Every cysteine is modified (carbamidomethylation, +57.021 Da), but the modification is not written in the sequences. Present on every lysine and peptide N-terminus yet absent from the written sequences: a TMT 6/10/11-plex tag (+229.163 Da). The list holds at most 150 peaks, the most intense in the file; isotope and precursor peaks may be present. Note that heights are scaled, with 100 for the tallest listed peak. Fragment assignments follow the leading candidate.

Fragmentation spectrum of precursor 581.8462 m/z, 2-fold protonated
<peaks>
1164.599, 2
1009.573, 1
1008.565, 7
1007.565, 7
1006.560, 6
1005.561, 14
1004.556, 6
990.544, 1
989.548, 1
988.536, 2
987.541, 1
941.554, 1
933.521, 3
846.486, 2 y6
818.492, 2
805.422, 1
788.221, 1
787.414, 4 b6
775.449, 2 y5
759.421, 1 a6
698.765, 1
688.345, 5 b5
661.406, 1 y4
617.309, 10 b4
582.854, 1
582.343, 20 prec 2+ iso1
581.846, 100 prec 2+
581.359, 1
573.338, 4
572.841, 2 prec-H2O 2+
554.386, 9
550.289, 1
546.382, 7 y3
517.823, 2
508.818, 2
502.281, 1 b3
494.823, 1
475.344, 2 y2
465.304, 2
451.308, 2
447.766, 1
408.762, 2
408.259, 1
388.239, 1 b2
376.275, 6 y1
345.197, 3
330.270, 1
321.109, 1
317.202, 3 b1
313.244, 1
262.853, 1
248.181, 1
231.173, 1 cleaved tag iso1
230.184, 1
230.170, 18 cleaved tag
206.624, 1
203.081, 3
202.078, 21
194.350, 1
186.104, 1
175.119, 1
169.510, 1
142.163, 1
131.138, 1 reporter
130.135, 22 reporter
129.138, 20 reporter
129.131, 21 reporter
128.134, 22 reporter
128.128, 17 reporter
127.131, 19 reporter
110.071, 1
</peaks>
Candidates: {"SANDAVK": "firm"}
Modifications: only the fixed ones | Elemental formula: C44[13C]8H89N11[15N]2O16 | Monoisotopic mass: 1161.6759 Da | Mass error: +1.6 ppm | Share of listed intensity explained: 72% | Backbone bonds with an ion: 6 of 6 | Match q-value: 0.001 | Stretches of unproven order: none

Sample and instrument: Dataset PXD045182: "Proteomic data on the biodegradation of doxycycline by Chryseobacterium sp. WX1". Taxon: Chryseobacterium sp. P567. Conditions of this sample: strain: WX1; material: cells; time: 24 h; medium: doxycycline degradation medium. Protease: trypsin. MS2 spectra: HCD, acquired on Orbitrap Exploris 480.